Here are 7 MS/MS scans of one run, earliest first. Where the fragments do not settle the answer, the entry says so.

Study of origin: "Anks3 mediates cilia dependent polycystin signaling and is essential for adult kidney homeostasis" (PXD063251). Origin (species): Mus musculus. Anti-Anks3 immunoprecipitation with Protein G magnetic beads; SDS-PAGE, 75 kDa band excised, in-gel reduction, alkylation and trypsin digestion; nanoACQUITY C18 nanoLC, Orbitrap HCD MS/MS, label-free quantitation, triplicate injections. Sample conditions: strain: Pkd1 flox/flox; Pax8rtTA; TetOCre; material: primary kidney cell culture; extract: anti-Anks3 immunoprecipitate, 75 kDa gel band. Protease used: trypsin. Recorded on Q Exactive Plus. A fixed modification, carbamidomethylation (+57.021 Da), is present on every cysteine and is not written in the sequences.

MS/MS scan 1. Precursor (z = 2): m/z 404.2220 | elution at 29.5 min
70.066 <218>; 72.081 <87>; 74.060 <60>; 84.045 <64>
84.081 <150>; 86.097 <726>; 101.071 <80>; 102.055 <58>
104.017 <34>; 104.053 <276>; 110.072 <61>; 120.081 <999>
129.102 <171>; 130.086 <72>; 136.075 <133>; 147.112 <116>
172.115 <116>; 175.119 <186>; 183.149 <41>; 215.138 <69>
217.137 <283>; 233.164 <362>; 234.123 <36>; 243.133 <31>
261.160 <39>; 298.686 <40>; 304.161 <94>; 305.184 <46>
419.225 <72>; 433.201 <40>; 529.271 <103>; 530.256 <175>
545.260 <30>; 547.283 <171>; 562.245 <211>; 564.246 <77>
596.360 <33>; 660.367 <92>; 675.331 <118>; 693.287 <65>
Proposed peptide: FLQNSAK
Posterior probability: 0.90
Other contenders: none in contention
Peak annotations:
70.066 <218> = none; 72.081 <87> = none; 74.060 <60> = none; 84.045 <64> = imm(Q-NH3)
84.081 <150> = imm(K-NH3); 86.097 <726> = imm(L/I); 101.071 <80> = imm(Q); 102.055 <58> = none
104.017 <34> = none; 104.053 <276> = none; 110.072 <61> = none; 120.081 <999> = imm(F)
129.102 <171> = y1-H2O; 130.086 <72> = y1-NH3; 136.075 <133> = none; 147.112 <116> = y1
172.115 <116> = none; 175.119 <186> = none; 183.149 <41> = none; 215.138 <69> = none
217.137 <283> = none; 233.164 <362> = a2; 234.123 <36> = none; 243.133 <31> = none
261.160 <39> = b2; 298.686 <40> = none; 304.161 <94> = none; 305.184 <46> = y3
419.225 <72> = y4; 433.201 <40> = none; 529.271 <103> = y5-H2O; 530.256 <175> = y5-NH3
545.260 <30> = none; 547.283 <171> = y5; 562.245 <211> = none; 564.246 <77> = none
596.360 <33> = none; 660.367 <92> = y6; 675.331 <118> = none; 693.287 <65> = none

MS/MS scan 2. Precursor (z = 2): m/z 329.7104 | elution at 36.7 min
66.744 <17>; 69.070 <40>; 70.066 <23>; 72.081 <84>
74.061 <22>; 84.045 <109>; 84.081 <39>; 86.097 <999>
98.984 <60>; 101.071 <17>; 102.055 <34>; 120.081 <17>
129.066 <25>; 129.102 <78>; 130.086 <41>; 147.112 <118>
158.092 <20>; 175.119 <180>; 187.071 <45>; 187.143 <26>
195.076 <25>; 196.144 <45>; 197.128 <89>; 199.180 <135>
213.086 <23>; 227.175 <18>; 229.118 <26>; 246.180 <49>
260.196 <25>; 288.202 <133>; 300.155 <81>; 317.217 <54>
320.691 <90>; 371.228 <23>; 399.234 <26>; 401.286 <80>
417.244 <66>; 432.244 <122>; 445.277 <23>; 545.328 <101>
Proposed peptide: no confident match

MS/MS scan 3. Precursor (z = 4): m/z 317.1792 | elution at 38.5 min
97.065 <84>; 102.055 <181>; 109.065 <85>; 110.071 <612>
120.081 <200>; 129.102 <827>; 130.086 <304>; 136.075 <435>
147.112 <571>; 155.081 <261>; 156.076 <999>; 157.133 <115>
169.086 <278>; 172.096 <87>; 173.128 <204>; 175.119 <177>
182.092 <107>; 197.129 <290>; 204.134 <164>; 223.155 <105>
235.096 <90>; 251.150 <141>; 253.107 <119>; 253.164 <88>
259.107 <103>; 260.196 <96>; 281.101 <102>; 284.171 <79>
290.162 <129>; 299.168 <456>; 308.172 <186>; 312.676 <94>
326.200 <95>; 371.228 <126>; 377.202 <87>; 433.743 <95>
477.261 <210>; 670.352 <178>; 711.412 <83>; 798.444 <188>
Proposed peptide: unassigned

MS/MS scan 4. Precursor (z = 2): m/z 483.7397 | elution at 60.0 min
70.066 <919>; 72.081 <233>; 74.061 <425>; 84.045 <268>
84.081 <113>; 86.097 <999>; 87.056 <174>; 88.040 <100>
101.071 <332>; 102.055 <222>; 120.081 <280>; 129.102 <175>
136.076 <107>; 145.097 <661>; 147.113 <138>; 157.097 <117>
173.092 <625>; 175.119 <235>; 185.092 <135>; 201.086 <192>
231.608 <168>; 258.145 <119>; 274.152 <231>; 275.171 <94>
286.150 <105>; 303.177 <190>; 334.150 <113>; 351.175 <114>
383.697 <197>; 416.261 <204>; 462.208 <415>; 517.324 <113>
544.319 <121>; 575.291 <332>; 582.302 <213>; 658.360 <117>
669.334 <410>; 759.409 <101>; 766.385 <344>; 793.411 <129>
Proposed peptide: AEPSFYPR
Posterior probability: 0.55
Other contenders: none in contention
Peak annotations:
70.066 <919> = imm(P); 72.081 <233> = none; 74.061 <425> = none; 84.045 <268> = imm(E-H2O)
84.081 <113> = none; 86.097 <999> = none; 87.056 <174> = none; 88.040 <100> = none
101.071 <332> = none; 102.055 <222> = imm(E); 120.081 <280> = imm(F); 129.102 <175> = none
136.076 <107> = imm(Y); 145.097 <661> = none; 147.113 <138> = none; 157.097 <117> = none
173.092 <625> = a2; 175.119 <235> = y1; 185.092 <135> = none; 201.086 <192> = b2
231.608 <168> = none; 258.145 <119> = none; 274.152 <231> = none; 275.171 <94> = none
286.150 <105> = none; 303.177 <190> = none; 334.150 <113> = none; 351.175 <114> = none
383.697 <197> = y6++; 416.261 <204> = none; 462.208 <415> = none; 517.324 <113> = none
544.319 <121> = none; 575.291 <332> = none; 582.302 <213> = y4; 658.360 <117> = none
669.334 <410> = y5; 759.409 <101> = none; 766.385 <344> = y6; 793.411 <129> = none

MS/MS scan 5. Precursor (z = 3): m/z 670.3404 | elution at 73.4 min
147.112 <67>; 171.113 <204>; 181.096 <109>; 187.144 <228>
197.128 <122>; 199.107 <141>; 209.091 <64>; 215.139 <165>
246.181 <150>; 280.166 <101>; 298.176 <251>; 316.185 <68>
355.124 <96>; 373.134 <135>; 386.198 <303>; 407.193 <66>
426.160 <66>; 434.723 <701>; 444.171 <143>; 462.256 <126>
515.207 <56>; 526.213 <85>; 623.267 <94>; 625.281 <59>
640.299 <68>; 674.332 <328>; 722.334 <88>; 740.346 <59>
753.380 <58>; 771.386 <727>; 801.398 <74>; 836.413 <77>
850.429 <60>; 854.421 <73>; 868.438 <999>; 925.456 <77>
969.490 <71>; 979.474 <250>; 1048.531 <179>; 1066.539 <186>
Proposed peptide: no confident match

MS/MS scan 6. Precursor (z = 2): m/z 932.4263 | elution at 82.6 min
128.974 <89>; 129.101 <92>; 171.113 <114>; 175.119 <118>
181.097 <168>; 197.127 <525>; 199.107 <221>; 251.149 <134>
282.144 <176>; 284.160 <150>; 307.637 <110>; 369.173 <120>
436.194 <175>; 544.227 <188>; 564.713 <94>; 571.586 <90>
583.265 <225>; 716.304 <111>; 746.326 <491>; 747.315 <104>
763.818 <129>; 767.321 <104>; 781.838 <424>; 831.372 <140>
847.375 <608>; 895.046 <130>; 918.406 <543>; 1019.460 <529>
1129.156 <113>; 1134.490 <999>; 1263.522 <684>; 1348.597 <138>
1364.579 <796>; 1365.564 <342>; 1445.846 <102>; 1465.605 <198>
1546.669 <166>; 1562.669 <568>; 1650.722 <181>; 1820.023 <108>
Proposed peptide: none found

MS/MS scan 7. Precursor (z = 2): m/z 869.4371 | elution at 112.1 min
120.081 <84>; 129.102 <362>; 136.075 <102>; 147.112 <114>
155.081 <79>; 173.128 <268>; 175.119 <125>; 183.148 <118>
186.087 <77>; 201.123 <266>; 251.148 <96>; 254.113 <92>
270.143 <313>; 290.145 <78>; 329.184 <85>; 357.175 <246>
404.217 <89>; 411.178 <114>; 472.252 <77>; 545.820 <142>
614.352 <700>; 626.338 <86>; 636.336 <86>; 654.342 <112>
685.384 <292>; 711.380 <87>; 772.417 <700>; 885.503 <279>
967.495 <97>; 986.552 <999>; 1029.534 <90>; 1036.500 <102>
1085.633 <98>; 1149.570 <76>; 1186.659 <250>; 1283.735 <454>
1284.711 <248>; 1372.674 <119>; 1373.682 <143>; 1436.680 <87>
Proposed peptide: unidentified